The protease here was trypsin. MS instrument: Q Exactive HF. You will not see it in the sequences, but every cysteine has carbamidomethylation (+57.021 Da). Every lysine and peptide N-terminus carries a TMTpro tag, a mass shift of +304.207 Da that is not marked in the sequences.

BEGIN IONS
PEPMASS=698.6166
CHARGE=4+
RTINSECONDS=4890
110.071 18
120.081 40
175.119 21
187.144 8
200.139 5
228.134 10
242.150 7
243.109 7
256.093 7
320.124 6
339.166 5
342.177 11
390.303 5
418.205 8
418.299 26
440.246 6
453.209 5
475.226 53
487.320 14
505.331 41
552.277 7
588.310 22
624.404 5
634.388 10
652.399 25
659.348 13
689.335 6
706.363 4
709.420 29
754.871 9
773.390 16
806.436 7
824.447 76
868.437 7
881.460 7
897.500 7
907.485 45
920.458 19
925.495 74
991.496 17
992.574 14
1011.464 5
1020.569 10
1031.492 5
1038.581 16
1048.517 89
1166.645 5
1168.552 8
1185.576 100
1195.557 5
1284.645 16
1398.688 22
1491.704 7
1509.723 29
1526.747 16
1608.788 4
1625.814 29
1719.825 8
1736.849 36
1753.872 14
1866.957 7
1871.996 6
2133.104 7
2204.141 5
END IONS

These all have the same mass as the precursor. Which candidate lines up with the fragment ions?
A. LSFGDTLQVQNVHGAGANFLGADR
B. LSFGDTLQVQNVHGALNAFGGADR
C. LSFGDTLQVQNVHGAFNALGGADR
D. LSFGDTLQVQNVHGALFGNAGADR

Option C.

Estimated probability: 0.99
Peak annotations:
- 175.119: y1
- 418.205: y4
- 475.226: y5
- 588.310: y6
- 659.348: y7
- 773.390: y8
- 920.458: y9
- 991.496: y10
- 1048.517: y11
- 1185.576: y12
- 1284.645: y13
- 1398.688: y14
- 1526.747: y15
- 1625.814: y16
- 1753.872: y17
- 1866.957: y18
- 418.299: b1
- 505.331: b2
- 652.399: b3
- 709.420: b4
- 824.447: b5
- 925.495: b6
- 1038.581: b7
- 1166.645: b8
- 1871.996: b15
- 2133.104: b17
- 2204.141: b18
- 1031.492: y11-NH3
- 1168.552: y12-NH3
- 1509.723: y15-NH3
- 754.871: y15-H2O++
- 1608.788: y16-NH3
- 1736.849: y17-NH3
- 868.437: y17-H2O++
- 487.320: b2-H2O
- 634.388: b3-H2O
- 806.436: b5-H2O
- 907.485: b6-H2O
- 1020.569: b7-H2O
- 390.303: a1
- 624.404: a3
- 897.500: a6
- 200.139: internal QV-CO
- 228.134: internal QV
- 242.150: internal LQ
- 243.109: internal QN
- 320.124: internal FGD
- 342.177: internal VQN
- 110.071: immonium H
- 120.081: immonium F